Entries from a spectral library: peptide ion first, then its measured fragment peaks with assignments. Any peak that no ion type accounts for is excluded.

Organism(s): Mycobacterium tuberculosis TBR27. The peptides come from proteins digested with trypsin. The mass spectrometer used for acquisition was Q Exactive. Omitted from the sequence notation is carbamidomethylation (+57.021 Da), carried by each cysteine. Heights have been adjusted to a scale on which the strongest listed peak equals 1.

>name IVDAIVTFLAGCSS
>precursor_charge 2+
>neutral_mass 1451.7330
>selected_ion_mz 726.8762
# m/z	height	label
120.081	0.444	immonium F
133.043	0.126	immonium C(cam)
175.071	0.289	y2-H2O
185.129	0.141	int AI
185.165	0.509	a2
193.082	0.350	y2
201.123	0.175	int VT
213.160	0.375	b2
218.059	0.344	int GC
286.141	0.132	int VDA
289.097	0.160	int AGC
300.155	0.415	int DAI
328.188	0.580	b3
353.111	0.140	y3
362.209	0.125	int TFL
371.226	0.152	a4
399.225	1.000	b4
481.167	0.259	y5
512.305	0.379	b5
841.478	0.157	b8-H2O
Est. probability: 99%

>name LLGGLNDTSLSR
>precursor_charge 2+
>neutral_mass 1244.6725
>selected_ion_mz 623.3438
# m/z	height	label
175.119	0.141	y1
199.181	0.698	a2
227.175	0.176	b2
228.134	0.160	int LGG
262.151	0.074	y2
313.223	0.116	a4
341.218	0.080	b4
462.266	0.131	y4
563.317	0.315	y5
678.340	0.201	y6
792.387	0.364	y7
962.492	0.124	y9
1002.492	0.055	y10-NH3
1019.513	1.000	y10
1132.589	0.067	y11
Est. probability: 99%

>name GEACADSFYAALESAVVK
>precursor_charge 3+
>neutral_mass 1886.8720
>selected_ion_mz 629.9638
# m/z	height	label
120.081	0.293	immonium F
129.102	0.089	y1-H2O
130.086	0.095	y1-NH3
136.076	1.000	immonium Y
147.113	0.142	y1
157.133	0.126	int AL-CO
159.076	0.169	a2
185.128	0.069	int AL
187.071	0.261	b2
207.113	0.180	int SF-CO
215.139	0.068	int LE-CO
232.074	0.091	int AC
235.108	0.111	int SF
243.134	0.110	int LE
246.181	0.281	y2
258.108	0.100	b3
258.144	0.149	int SAV
270.108	0.067	int ESA-H2O
288.118	0.102	int ESA
345.249	0.111	y3
347.102	0.173	int CAD
387.185	0.093	int ESAV
416.289	0.065	y4
418.139	0.137	b4
503.316	0.358	y5
614.350	0.092	y6-H2O
632.360	0.612	y6
673.224	0.062	b7-H2O
745.443	0.448	y7
816.484	0.345	y8
820.299	0.087	b8-H2O
838.304	0.164	b8
887.512	0.283	y9
1050.583	0.068	y10
Est. probability: 99%

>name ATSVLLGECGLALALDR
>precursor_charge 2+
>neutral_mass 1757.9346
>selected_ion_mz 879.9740
# m/z	height	label
157.133	0.091	int LA-CO
175.119	0.314	y1
185.128	0.165	int LA
187.108	0.099	int SV
242.113	0.191	b3-H2O
341.181	0.284	b4-H2O
347.102	0.197	int GEC
359.193	0.174	b4
454.268	0.165	b5-H2O
472.279	0.119	b5
474.268	0.213	y4
658.391	0.167	y6
828.489	0.175	y8
988.520	0.327	y9
1117.571	0.172	y10
1174.587	1.000	y11
1287.671	0.374	y12
1400.748	0.168	y13
Est. probability: 99%

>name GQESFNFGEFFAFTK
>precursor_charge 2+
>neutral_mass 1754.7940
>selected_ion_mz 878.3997
# m/z	height	label
120.081	1.000	immonium F
129.103	0.489	y1-H2O
147.113	0.168	y1
169.060	0.229	b2-NH3
186.087	0.743	b2
248.160	0.254	y2
395.227	0.176	y3
466.266	0.246	y4
946.463	0.436	y8
1207.566	0.380	y10
Est. probability: 99%